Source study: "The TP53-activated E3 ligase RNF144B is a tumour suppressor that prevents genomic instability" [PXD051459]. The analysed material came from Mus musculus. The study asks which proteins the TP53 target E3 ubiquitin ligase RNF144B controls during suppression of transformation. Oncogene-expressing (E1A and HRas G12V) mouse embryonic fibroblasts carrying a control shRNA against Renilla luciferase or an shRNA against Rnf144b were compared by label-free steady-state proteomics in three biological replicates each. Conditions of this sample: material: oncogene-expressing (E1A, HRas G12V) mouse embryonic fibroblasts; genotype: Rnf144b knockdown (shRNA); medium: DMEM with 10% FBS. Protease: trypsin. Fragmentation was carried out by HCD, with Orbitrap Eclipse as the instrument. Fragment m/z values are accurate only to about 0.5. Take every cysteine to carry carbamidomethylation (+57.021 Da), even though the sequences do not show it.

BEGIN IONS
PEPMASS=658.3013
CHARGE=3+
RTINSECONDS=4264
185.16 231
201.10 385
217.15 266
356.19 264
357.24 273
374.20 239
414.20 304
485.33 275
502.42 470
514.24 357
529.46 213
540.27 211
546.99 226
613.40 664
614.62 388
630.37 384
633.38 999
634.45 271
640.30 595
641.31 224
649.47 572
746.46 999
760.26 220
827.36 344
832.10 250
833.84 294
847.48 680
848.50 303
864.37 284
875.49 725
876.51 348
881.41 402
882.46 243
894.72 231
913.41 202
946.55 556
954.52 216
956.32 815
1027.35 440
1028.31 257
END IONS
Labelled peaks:
374.20,y3 +QVK
502.42,y4 +Q
633.38,y5 +M
746.46,y6 +L
875.49,y7 +E
946.55,y8 +A
881.41,y17 2+
540.27,b6
827.36,b9 +GDD
414.20,b9 2+
956.32,b10 +E
1027.35,b11 +A
514.24,b11 2+
864.37,b17 2+
356.19,y3-H2O
357.24,y3-NH3
485.33,y4-NH3
634.45,y5 13C
876.51,y7 13C
1028.31,b11 13C
Assignment: NPGVGN[Deamidated]GDDEAAELMQQVK
Probability: 90%
Could also be: N[Deamidated]PGVGNGDDEAAELMQQVK (5%)
Localization is not certain.
Calculated monoisotopic mass: 1971.8844 Da
Precursor error: -1.2 ppm
Intensity explained: 57%
Bonds covered: 11 of 18
From protein: Microtubule-associated protein RP/EB family member 1 (Mapre1, Q61166)
Stretches of unproven order: N1-P2, G3-N6, G7-D9, V18-K19